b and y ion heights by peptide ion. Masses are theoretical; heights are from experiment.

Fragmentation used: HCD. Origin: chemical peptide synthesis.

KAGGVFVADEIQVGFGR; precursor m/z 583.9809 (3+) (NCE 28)
175.119[3] "y1"
200.139[3] "b2"
232.140[9] "y2"
257.161[2] "b3"
268.153[2] "y5^2+"
330.197[3] "b7^2+"
332.182[4] "y6^2+"
365.716[2] "b8^2+"
379.209[13] "y3"
388.724[3] "y7^2+"
413.251[10] "b5"
423.229[4] "b9^2+"
436.230[100] "y4"
487.751[11] "b10^2+"
535.299[76] "y5"
544.293[3] "b11^2+"
560.319[22] "b6"
608.322[3] "b12^2+"
657.856[2] "b13^2+"
659.388[28] "b7"
663.357[86] "y6"
730.425[15] "b8"
776.441[15] "y7"
845.452[22] "b9"
905.484[6] "y8"
974.494[75] "b10"
1020.511[8] "y9"
1087.578[18] "b11"
1091.548[4] "y10"
1215.637[9] "b12"

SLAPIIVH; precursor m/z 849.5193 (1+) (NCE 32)
156.077[98] "y1"
255.145[100] "y2"
368.229[50] "y3"
369.213[49] "b4"
482.297[93] "b5"
578.366[94] "y5"
595.381[45] "b6"
649.403[19] "y6"
694.450[23] "b7"

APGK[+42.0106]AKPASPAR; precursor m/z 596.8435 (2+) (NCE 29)
169.097[8] "b2"
175.119[9] "y1"
343.209[7] "y3"
396.224[46] "b4"
430.241[3] "y4"
467.261[27] "b5"
484.288[14] "y9^2+"
501.278[2] "y5"
512.799[39] "y10^2+"
561.325[89] "y11^2+"
595.356[21] "b6"
598.331[100] "y6"
726.426[28] "y7"
763.446[1] "b8"
797.463[43] "y8"
850.478[4] "b9"
967.568[5] "y9"
1018.568[5] "b11"
1024.590[19] "y10"

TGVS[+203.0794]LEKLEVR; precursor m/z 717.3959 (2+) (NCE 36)
159.076[25] "b2"
175.119[38] "y1"
258.145[25] "b3"
274.187[100] "y2"
322.708[3] "y5^2+"
387.229[2] "y6^2+"
403.230[21] "y3"
443.771[3] "y7^2+"
516.314[42] "y4"
644.409[81] "y5"
773.452[75] "y6"
886.536[40] "y7"
1176.647[3] "y8"

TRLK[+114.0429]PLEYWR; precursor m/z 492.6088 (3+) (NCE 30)
175.119[14] "y1"
258.156[10] "b2"
262.634[2] "y3^2+"
307.193[24] "b4^2+"
355.719[15] "b5^2+"
361.198[15] "y2"
371.240[11] "b3"
412.261[18] "b6^2+"
432.224[33] "y6^2+"
476.782[8] "b7^2+"
524.262[61] "y3"
553.293[4] "y7^2+"
613.378[65] "b4"
653.304[100] "y4"
766.388[37] "y5"
823.515[5] "b6"
863.441[86] "y6"
952.557[3] "b7"

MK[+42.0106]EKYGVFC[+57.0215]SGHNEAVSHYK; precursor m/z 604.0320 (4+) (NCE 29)
147.113[28] "y1"
302.153[28] "b2"
310.176[28] "y2"
361.681[4] "b5^2+"
390.191[8] "b6^2+"
431.196[18] "b3"
439.726[7] "b7^2+"
474.233[5] "y8^2+"
512.561[17] "y13^3+"
527.571[5] "b13^3+"
534.267[21] "y4"
542.762[6] "y9^2+"
559.291[6] "b4"
570.585[10] "b14^3+"
614.789[44] "y11^2+"
633.336[19] "y5"
694.804[72] "y12^2+"
704.373[23] "y6"
704.658[22] "y18^3+"
756.338[6] "b19^3+"
761.360[59] "y19^3+"
768.338[100] "y13^2+"
779.376[27] "b6"
833.415[17] "y7"
846.383[19] "y15^2+"
878.444[32] "b7"
927.915[16] "y16^2+"
940.427[5] "b16^2+"
947.458[13] "y8"
983.943[5] "b17^2+"